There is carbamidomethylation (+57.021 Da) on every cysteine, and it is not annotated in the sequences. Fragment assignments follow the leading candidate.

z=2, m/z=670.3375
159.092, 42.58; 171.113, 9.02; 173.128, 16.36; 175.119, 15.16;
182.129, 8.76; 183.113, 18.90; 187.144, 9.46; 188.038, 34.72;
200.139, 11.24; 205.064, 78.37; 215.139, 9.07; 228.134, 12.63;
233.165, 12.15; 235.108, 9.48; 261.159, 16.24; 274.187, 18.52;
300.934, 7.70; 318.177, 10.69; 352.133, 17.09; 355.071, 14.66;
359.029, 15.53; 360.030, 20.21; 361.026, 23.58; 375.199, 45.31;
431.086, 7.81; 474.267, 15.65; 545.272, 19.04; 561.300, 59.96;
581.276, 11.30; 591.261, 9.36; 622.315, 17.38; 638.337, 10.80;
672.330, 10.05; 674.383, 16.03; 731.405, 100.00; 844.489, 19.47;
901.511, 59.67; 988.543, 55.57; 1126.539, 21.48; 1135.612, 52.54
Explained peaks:
mz,ion
261.159,y3
318.177,y4
375.199,y5
474.267,y6
561.300,y7
674.383,y8
731.405,y9
844.489,y10
901.511,y11
988.543,y12
1135.612,y13
205.064,b2
352.133,b3
545.272,b6-CH4SO
591.261,b6-H2O
638.337,precursor-CH4SO++
171.113,GL internal
228.134,GLG internal
235.108,FS internal
Leading candidate: GM[Oxidation]FSGLGISVGGGGK (0.99)
Chemical formula: C57H94N16O19S | Calculated mass: 1338.6602 Da | Intensity explained: 64% | Bond coverage: 11 of 14 | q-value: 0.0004 | Residues whose order the peaks leave open: G1-M2, G13-K15

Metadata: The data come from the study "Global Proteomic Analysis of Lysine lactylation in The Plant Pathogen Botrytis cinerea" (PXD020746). Recorded for this sample: organism: Botrytis cinerea; strain: B05.10; material: mycelium; genotype: wild type; medium: YEPD; extract: anti-lactyllysine enriched tryptic peptides. Enzyme: trypsin. The peptide ions were fragmented by HCD; the mass spectrometer was Q Exactive HF.